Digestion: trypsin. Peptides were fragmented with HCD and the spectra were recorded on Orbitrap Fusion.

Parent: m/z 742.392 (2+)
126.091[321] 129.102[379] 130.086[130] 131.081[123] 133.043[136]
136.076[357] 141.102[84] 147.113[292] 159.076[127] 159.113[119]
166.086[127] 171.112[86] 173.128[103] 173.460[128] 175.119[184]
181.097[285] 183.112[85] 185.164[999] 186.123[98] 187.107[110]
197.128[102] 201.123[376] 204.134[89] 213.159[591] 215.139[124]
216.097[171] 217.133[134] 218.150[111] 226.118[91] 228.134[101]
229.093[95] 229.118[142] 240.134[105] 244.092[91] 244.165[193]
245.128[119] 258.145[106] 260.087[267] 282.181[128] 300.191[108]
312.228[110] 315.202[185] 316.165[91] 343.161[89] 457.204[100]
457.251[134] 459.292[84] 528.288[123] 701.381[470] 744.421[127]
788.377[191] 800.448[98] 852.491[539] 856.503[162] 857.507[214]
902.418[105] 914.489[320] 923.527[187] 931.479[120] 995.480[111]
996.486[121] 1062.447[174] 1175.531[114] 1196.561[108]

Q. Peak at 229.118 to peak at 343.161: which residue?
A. The residue mass of asparagine (N) is 114.043, which matches the gap of 114.043.

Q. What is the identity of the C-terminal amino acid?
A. The residue is lysine (K).

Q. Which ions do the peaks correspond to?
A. 147.113 = y1, 218.150 = y2, 315.202 = y3, 701.381 = y7, 800.448 = y8, 914.489 = y9, 229.118 = b2, 343.161 = b3, 457.204 = b4, 129.102 = y1-H2O, 130.086 = y1-NH3, 201.123 = a2

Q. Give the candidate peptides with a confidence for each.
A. DINNINVPTTSPAK (near certain, 99%)

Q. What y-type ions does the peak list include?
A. y1, y2, y3, y7, y8 and y9.

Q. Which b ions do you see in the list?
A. b2, b3 and b4.